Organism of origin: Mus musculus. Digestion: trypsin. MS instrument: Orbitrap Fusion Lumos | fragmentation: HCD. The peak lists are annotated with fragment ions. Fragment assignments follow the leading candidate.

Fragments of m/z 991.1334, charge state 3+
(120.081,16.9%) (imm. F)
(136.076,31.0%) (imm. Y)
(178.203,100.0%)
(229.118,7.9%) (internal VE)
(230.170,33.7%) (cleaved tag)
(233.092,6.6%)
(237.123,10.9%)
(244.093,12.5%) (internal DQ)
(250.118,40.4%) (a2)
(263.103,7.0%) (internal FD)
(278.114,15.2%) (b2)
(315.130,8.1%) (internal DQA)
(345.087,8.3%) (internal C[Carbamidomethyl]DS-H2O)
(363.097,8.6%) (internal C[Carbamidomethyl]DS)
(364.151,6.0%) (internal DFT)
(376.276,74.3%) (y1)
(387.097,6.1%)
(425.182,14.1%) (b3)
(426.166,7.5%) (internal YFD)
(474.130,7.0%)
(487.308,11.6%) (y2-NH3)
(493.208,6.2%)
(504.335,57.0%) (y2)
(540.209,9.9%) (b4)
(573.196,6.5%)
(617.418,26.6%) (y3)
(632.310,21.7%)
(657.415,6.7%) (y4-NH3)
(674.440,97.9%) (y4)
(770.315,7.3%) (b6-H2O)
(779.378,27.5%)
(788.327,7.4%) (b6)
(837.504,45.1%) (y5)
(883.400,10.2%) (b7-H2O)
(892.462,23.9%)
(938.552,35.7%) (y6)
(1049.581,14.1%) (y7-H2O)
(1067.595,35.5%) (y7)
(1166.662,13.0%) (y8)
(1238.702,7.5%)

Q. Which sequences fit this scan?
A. NYFDFTLEC[Carbamidomethyl]DSVDQAVETYGLQK[TMT6plex], probability 99%

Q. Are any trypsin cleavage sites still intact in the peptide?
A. No, none.

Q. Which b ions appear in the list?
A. b2, b3, b4 and b6.

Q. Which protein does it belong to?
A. Clustered mitochondria protein homolog (Cluh, Q5SW19), residues 906 to 928.